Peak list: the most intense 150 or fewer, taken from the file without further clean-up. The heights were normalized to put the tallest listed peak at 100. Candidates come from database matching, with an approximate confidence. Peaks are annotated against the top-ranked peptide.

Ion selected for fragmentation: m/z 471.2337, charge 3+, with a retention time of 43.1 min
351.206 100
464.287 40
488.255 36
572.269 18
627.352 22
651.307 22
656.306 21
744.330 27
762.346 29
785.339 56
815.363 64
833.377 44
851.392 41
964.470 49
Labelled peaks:
y3+ +FGK 351.206
y4+ +L 464.287
y5+ +Y 627.352
y7+ +AE[Cation:Al] 851.392
y8+ +L 964.470
b7+ 785.339
y6-H2O+ 762.346
y7-H2O+ 833.377
Hits:
1) SFNVLAEYLFGK plus an aluminium ion in place of three protons (+23.958 Da), site not determined (uncertain, 40%)
Observed mass: 1410.679 Da

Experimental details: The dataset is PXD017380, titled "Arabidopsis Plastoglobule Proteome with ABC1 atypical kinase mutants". The biological source of the sample is Arabidopsis thaliana. Sample conditions: strain: Col-0; time: 2.5 weeks growth; medium: soil, 16 hour photoperiod. The digesting enzyme was trypsin. Acquisition instrument: Q Exactive.